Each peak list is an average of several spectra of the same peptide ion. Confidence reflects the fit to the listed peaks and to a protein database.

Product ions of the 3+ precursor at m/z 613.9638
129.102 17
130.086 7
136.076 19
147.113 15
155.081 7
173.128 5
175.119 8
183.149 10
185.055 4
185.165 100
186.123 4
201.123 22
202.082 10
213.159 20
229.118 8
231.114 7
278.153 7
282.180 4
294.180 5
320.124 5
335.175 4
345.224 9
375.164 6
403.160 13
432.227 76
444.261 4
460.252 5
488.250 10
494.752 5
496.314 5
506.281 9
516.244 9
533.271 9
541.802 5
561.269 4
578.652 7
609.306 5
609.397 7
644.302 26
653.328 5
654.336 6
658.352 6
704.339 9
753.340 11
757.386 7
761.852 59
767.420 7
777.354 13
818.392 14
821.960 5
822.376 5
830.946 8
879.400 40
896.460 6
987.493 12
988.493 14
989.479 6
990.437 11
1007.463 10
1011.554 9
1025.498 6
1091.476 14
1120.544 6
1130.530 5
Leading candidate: (+58.01)-VINGFMIQGGGFEPGMK
Match confidence: 99%
Elemental formula: C82H126N20O24S2; Intensity explained: 25%; Backbone bonds with an ion: 9 of 16; Species: Escherichia coli
Matched peaks:
y1-H2O 129.102
a1 130.086
y1 147.113
y2 278.153
y3 335.175
y4 432.227
y5 561.269
y8 822.376
y9 879.400
y10-NH3 990.437
y10 1007.463
y11 1120.544

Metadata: The analysed material came from Escherichia coli. Which fragmentation method? HCD.